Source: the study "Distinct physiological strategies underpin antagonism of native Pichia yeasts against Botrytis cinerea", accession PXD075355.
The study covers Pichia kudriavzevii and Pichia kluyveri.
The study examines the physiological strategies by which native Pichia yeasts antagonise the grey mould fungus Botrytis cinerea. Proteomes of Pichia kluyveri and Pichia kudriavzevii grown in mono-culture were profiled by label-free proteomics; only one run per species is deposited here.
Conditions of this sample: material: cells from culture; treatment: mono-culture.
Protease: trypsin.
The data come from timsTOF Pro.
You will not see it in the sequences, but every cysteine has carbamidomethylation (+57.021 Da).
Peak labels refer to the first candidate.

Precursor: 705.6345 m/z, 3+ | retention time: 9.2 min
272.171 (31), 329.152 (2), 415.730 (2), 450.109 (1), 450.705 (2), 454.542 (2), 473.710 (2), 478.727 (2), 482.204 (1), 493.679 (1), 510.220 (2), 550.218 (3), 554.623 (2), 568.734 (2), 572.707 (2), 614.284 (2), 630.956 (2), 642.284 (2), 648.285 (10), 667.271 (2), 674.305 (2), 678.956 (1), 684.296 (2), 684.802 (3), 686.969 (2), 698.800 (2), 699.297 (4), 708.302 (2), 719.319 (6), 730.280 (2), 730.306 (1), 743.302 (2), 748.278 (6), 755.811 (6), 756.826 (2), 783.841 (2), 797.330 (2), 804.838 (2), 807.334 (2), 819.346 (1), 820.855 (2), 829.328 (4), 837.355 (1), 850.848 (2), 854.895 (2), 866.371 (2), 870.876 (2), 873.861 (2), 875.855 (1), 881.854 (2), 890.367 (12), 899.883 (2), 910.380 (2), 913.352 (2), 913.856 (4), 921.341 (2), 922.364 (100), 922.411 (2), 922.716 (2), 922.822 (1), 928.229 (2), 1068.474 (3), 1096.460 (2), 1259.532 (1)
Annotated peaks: 272.171: y2+ +PR; 719.319: y6+; 510.220: y8++ +YH; 870.876: y14++; 648.285: y16+++ +TT; 910.380: b8+; 1096.460: b10+ +GE; 1259.532: b11+ +Y; 698.800: b12++ +H; 755.811: b13++ +N; 829.328: b14++ +M(ox); 922.364: b16++ +AD; 730.306: y12-NH3++; 913.352: b16-H2O++; 913.856: b16-NH3++; 684.296: precursor-CH4SO+++
Interpretation: GDTTTYDRGEYHNM(ox)ADPR
P(correct): 0.90
Other possibilities: none found
Molecular formula: C86H127N27O34S
Calculated monoisotopic mass: 2113.8759 Da
Mass error: +2.7 ppm
Intensity explained: 64%
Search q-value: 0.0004